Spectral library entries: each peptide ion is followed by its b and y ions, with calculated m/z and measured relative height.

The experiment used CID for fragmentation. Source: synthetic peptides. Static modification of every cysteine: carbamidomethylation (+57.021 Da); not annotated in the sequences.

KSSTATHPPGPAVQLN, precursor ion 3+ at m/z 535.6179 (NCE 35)
* 736.8964 -> 1.000 "b15 2+"
* 680.3544 -> 0.647 "b14 2+"
* 616.3251 -> 0.219 "b13 2+"
* 738.8757 -> 0.122 "y15 2+"
* 246.1448 -> 0.114 "y2"
* 454.2352 -> 0.091 "b9 2+"
* 566.7909 -> 0.059 "b12 2+"
* 713.3577 -> 0.052 "b7"
* 698.3832 -> 0.040 "y7"
* 374.2034 -> 0.033 "y3"
* 357.1825 -> 0.031 "b7 2+"
* 810.4105 -> 0.029 "b8"
* 473.2718 -> 0.020 "y4"
* 795.4359 -> 0.018 "y8"
* 515.2775 -> 0.016 "y10 2+"
* 695.3597 -> 0.010 "y14 2+"
* 641.3617 -> 0.009 "y6"
* 601.3198 -> 0.008 "y12 2+"
* 475.2511 -> 0.007 "b5"
* 544.3090 -> 0.004 "y5"
* 576.2988 -> 0.003 "b6"
* 907.4632 -> 0.003 "b9"
* 303.1663 -> 0.002 "b3"
* 216.1343 -> 0.001 "b2"
* 892.4887 -> 0.001 "y9"
* 238.1292 -> 0.001 "b5 2+"
* 964.4847 -> 0.001 "b10"
* 1029.5476 -> 0.001 "y10"
* 531.2723 -> 0.001 "b11 2+"
* 152.0868 -> 0.001 "b3 2+"

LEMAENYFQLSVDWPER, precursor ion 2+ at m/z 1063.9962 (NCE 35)
* 888.4210 -> 1.000 "y7"
* 587.2936 -> 0.688 "y4"
* 702.3206 -> 0.580 "y5"
* 1276.6321 -> 0.572 "y10"
* 1001.5051 -> 0.491 "y8"
* 401.2143 -> 0.490 "y3"
* 1239.5714 -> 0.433 "b10"
* 1129.5636 -> 0.346 "y9"
* 801.3890 -> 0.293 "y6"
* 1540.6989 -> 0.293 "b13"
* 1726.7781 -> 0.259 "b14"
* 1553.7383 -> 0.198 "y12"
* 1439.6954 -> 0.166 "y11"
* 1126.4874 -> 0.154 "b9"
* 851.3604 -> 0.140 "b7"
* 1326.6035 -> 0.137 "b11"
* 1425.6719 -> 0.121 "b12"
* 998.4288 -> 0.107 "b8"
* 1682.7809 -> 0.105 "y13"
* 942.9329 -> 0.093 "y15 2+"
* 574.2542 -> 0.045 "b5"
* 1753.8180 -> 0.035 "y14"
* 1007.4542 -> 0.035 "y16 2+"
* 688.2971 -> 0.034 "b6"
* 1952.8735 -> 0.031 "b16"
* 877.4127 -> 0.030 "y14 2+"
* 720.3513 -> 0.029 "y11 2+"
* 777.3728 -> 0.023 "y12 2+"
* 445.2115 -> 0.019 "b4"
* 374.1744 -> 0.018 "b3"
* 841.8941 -> 0.008 "y13 2+"
* 638.8196 -> 0.006 "y10 2+"
* 565.2855 -> 0.005 "y9 2+"
* 501.2562 -> 0.003 "y8 2+"
* 1823.8309 -> 0.003 "b15"
* 304.1616 -> 0.003 "y2"

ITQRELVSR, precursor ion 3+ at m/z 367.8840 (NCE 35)
* 444.2565 -> 1.000 "y7 2+"
* 494.7803 -> 0.703 "y8 2+"
* 361.2194 -> 0.123 "y3"
* 215.1390 -> 0.120 "b2"
* 262.1510 -> 0.053 "y2"
* 380.2272 -> 0.040 "y6 2+"
* 314.6743 -> 0.034 "b5 2+"
* 628.3413 -> 0.023 "b5"
* 474.3035 -> 0.022 "y4"
* 420.7505 -> 0.015 "b7 2+"
* 741.4254 -> 0.007 "b6"
* 250.1530 -> 0.007 "b4 2+"
* 603.3461 -> 0.006 "y5"
* 181.1133 -> 0.005 "y3 2+"
* 175.1190 -> 0.005 "y1"
* 237.6554 -> 0.004 "y4 2+"
* 343.1976 -> 0.004 "b3"
* 464.2665 -> 0.002 "b8 2+"
* 371.2163 -> 0.002 "b6 2+"
* 302.1767 -> 0.001 "y5 2+"

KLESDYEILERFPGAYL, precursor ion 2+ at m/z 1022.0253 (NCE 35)
* 956.4780 -> 1.000 "b16 2+"
* 874.9464 -> 0.989 "b15 2+"
* 1065.5728 -> 0.927 "y9"
* 1523.7740 -> 0.879 "b12"
* 823.4461 -> 0.768 "y7"
* 952.4887 -> 0.712 "y8"
* 1470.7627 -> 0.616 "y12"
* 1178.6569 -> 0.539 "y10"
* 520.2766 -> 0.503 "y5"
* 978.4778 -> 0.501 "b8"
* 1376.7056 -> 0.456 "b11"
* 1220.6045 -> 0.376 "b10"
* 1307.6995 -> 0.328 "y11"
* 1091.5619 -> 0.321 "b9"
* 865.3938 -> 0.307 "b7"
* 667.3450 -> 0.300 "y6"
* 573.2878 -> 0.274 "b5"
* 1672.8217 -> 0.250 "y14"
* 1801.8643 -> 0.183 "y15"
* 810.9171 -> 0.132 "b13 2+"
* 839.4278 -> 0.120 "b14 2+"
* 736.3512 -> 0.113 "b6"
* 1585.7897 -> 0.102 "y13"
* 762.3907 -> 0.102 "b12 2+"
* 1914.9484 -> 0.082 "y16"
* 371.2289 -> 0.042 "b3"
* 1748.8854 -> 0.034 "b15"
* 793.3985 -> 0.033 "y13 2+"
* 688.8564 -> 0.031 "b11 2+"
* 901.4358 -> 0.025 "y15 2+"
* 546.2846 -> 0.025 "b9 2+"
* 458.2609 -> 0.023 "b4"
* 1620.8268 -> 0.020 "b13"
* 1677.8483 -> 0.016 "b14"
* 654.3533 -> 0.009 "y11 2+"
* 366.2024 -> 0.009 "y3"
* 533.2900 -> 0.008 "y9 2+"
* 295.1652 -> 0.007 "y2"
* 423.2238 -> 0.007 "y4"
* 1911.9487 -> 0.002 "b16"

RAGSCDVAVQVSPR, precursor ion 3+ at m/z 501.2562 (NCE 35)
* 673.3301 -> 1.000 "y13 2+"
* 458.7189 -> 0.796 "b9 2+"
* 359.2037 -> 0.493 "y3"
* 586.3307 -> 0.435 "y5"
* 572.2824 -> 0.415 "b11 2+"
* 522.7482 -> 0.324 "b10 2+"
* 409.1847 -> 0.314 "b8 2+"
* 615.7984 -> 0.260 "b12 2+"
* 817.3621 -> 0.183 "b8"
* 272.1717 -> 0.165 "y2"
* 343.2032 -> 0.131 "y6 2+"
* 685.3992 -> 0.119 "y6"
* 373.6661 -> 0.100 "b7 2+"
* 756.4363 -> 0.091 "y7"
* 293.6690 -> 0.080 "y5 2+"
* 746.3250 -> 0.077 "b7"
* 485.7694 -> 0.074 "y9 2+"
* 378.7218 -> 0.070 "y7 2+"
* 916.4305 -> 0.054 "b9"
* 664.3248 -> 0.053 "b13 2+"
* 228.1455 -> 0.046 "b2"
* 647.2566 -> 0.039 "b6"
* 428.2560 -> 0.033 "y8 2+"
* 637.8115 -> 0.032 "y12 2+"
* 175.1190 -> 0.027 "y1"
* 609.3008 -> 0.021 "y11 2+"
* 229.6397 -> 0.020 "y4 2+"
* 855.5047 -> 0.012 "y8"
* 372.1990 -> 0.012 "b4"
* 1044.4891 -> 0.009 "b10"
* 532.2296 -> 0.007 "b5"
* 143.0871 -> 0.003 "b3 2+"
* 266.6185 -> 0.003 "b5 2+"
* 1130.5623 -> 0.002 "y10"
* 970.5316 -> 0.001 "y9"

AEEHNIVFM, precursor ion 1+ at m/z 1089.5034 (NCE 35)
* 793.3839 -> 1.000 "b7"
* 940.4523 -> 0.784 "b8"
* 694.3155 -> 0.637 "b6"
* 581.2314 -> 0.183 "b5"
* 889.4236 -> 0.090 "y7"
* 760.3810 -> 0.060 "y6"
* 467.1885 -> 0.047 "b4"
* 623.3221 -> 0.021 "y5"
* 396.1952 -> 0.009 "y3"
* 1018.4662 -> 0.003 "y8"
* 509.2792 -> 0.002 "y4"
* 330.1296 -> 0.001 "b3"

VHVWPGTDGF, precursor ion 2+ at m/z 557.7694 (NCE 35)
* 593.2566 -> 1.000 "y6"
* 522.2823 -> 0.942 "b4"
* 475.2299 -> 0.224 "b9 2+"
* 949.4526 -> 0.181 "b9"
* 336.2030 -> 0.162 "b3"
* 892.4312 -> 0.097 "b8"
* 777.4042 -> 0.096 "b7"
* 779.3359 -> 0.081 "y7"
* 166.0863 -> 0.059 "y1"
* 223.1077 -> 0.052 "y2"
* 237.1346 -> 0.040 "b2"
* 338.1347 -> 0.037 "y3"
* 619.3351 -> 0.037 "b5"
* 676.3566 -> 0.034 "b6"
* 496.2038 -> 0.034 "y5"
* 439.1823 -> 0.019 "y4"
* 389.2057 -> 0.015 "b7 2+"
* 508.2352 -> 0.013 "y9 2+"
* 878.4043 -> 0.008 "y8"
* 446.7192 -> 0.008 "b8 2+"
* 310.1712 -> 0.004 "b5 2+"
* 1015.4632 -> 0.002 "y9"

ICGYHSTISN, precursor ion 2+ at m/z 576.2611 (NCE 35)
* 932.4294 -> 1.000 "b8"
* 878.4003 -> 0.530 "y8"
* 1019.4615 -> 0.427 "b9"
* 220.0928 -> 0.297 "y2"
* 510.2344 -> 0.213 "b9 2+"
* 819.3454 -> 0.181 "b7"
* 519.7191 -> 0.142 "y9 2+"
* 274.1220 -> 0.140 "b2"
* 631.2657 -> 0.122 "b5"
* 1038.4309 -> 0.076 "y9"
* 466.7184 -> 0.076 "b8 2+"
* 521.2566 -> 0.067 "y5"
* 718.2977 -> 0.052 "b6"
* 658.3155 -> 0.051 "y6"
* 333.1768 -> 0.045 "y3"
* 821.3788 -> 0.027 "y7"
* 494.2068 -> 0.024 "b4"
* 410.1763 -> 0.022 "b7 2+"
* 434.2245 -> 0.017 "y4"
* 331.1435 -> 0.015 "b3"
* 439.7038 -> 0.004 "y8 2+"
* 411.1931 -> 0.004 "y7 2+"
* 316.1365 -> 0.003 "b5 2+"
* 359.6525 -> 0.001 "b6 2+"

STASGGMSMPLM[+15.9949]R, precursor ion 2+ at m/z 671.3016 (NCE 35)
* 532.2912 -> 1.000 "y4"
* 750.3637 -> 0.426 "y6"
* 810.3121 -> 0.261 "b9"
* 995.4471 -> 0.219 "y9"
* 577.2618 -> 0.196 "y11 2+"
* 541.7432 -> 0.148 "y10 2+"
* 938.4257 -> 0.131 "y8"
* 627.7856 -> 0.122 "y12 2+"
* 881.4042 -> 0.101 "y7"
* 1082.4791 -> 0.085 "y10"
* 592.2396 -> 0.080 "b7"
* 1167.4843 -> 0.041 "b12"
* 498.2272 -> 0.040 "y9 2+"
* 404.1776 -> 0.039 "b5"
* 260.1241 -> 0.028 "b3"
* 322.1544 -> 0.027 "y2"
* 347.1561 -> 0.026 "b4"
* 1153.5162 -> 0.025 "y11"
* 441.2057 -> 0.024 "y7 2+"
* 461.1991 -> 0.023 "b6"
* 435.2384 -> 0.019 "y3"
* 469.7165 -> 0.015 "y8 2+"
* 1020.4489 -> 0.014 "b11"
* 907.3648 -> 0.012 "b10"
* 679.2715 -> 0.011 "b8"
* 1254.5640 -> 0.005 "y12"
* 189.0870 -> 0.004 "b2"

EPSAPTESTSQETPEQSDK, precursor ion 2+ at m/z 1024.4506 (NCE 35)
* 703.3257 -> 1.000 "y6"
* 832.3683 -> 0.754 "y15 2+"
* 804.3734 -> 0.422 "y7"
* 1336.5863 -> 0.336 "y12"
* 933.4160 -> 0.223 "y8"
* 1148.5066 -> 0.203 "y10"
* 1663.7294 -> 0.174 "y15"
* 867.8868 -> 0.164 "y16 2+"
* 1465.6289 -> 0.107 "y13"
* 1061.4746 -> 0.104 "y9"
* 1249.5543 -> 0.102 "y11"
* 1345.5754 -> 0.086 "b13"
* 349.1718 -> 0.081 "y3"
* 477.2303 -> 0.064 "y4"
* 911.4029 -> 0.059 "y17 2+"
* 1244.5277 -> 0.045 "b12"
* 1566.6765 -> 0.025 "y14"
* 606.2729 -> 0.019 "y5"
* 987.4266 -> 0.016 "b10"
* 385.1718 -> 0.015 "b4"
* 1115.4851 -> 0.015 "b11"
* 959.9293 -> 0.015 "y18 2+"
* 712.3148 -> 0.014 "b7"
* 900.3945 -> 0.011 "b9"
* 1734.7665 -> 0.008 "y16"
* 1571.6708 -> 0.008 "b15"
* 1699.7294 -> 0.007 "b16"
* 583.2722 -> 0.007 "b6"
* 1901.7883 -> 0.006 "b18"
* 1821.7985 -> 0.005 "y17"
* 733.3181 -> 0.005 "y13 2+"
* 799.3469 -> 0.005 "b8"
* 574.7570 -> 0.003 "y10 2+"
* 1786.7614 -> 0.002 "b17"
* 1442.6282 -> 0.002 "b14"
* 531.2409 -> 0.001 "y9 2+"
* 314.1347 -> 0.001 "b3"
* 625.2808 -> 0.001 "y11 2+"
* 783.8419 -> 0.001 "y14 2+"
* 482.2245 -> 0.001 "b5"

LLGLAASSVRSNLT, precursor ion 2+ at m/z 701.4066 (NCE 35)
* 641.8775 -> 1.000 "b13 2+"
* 585.3355 -> 0.457 "b12 2+"
* 863.4581 -> 0.361 "y8"
* 934.4952 -> 0.360 "y9"
* 1005.5323 -> 0.306 "y10"
* 776.4261 -> 0.194 "y7"
* 590.3256 -> 0.187 "y5"
* 968.5887 -> 0.127 "b10"
* 539.3552 -> 0.120 "b6"
* 468.3181 -> 0.094 "b5"
* 1175.6378 -> 0.094 "y12"
* 689.3940 -> 0.086 "y6"
* 1169.6637 -> 0.082 "b12"
* 284.1969 -> 0.065 "b3"
* 626.3872 -> 0.059 "b7"
* 397.2809 -> 0.047 "b4"
* 588.3226 -> 0.046 "y12 2+"
* 812.4876 -> 0.044 "b9"
* 1055.6207 -> 0.031 "b11"
* 434.2245 -> 0.026 "y4"
* 713.4192 -> 0.021 "b8"
* 227.1754 -> 0.021 "b2"
* 644.8646 -> 0.018 "y13 2+"
* 1118.6165 -> 0.016 "y11"
* 233.1496 -> 0.010 "y2"
* 559.8118 -> 0.008 "y11 2+"
* 484.7980 -> 0.006 "b10 2+"
* 1282.7478 -> 0.005 "b13"
* 503.2698 -> 0.004 "y10 2+"
* 467.7513 -> 0.004 "y9 2+"
* 347.1925 -> 0.004 "y3"
* 528.3140 -> 0.003 "b11 2+"
* 1288.7219 -> 0.001 "y13"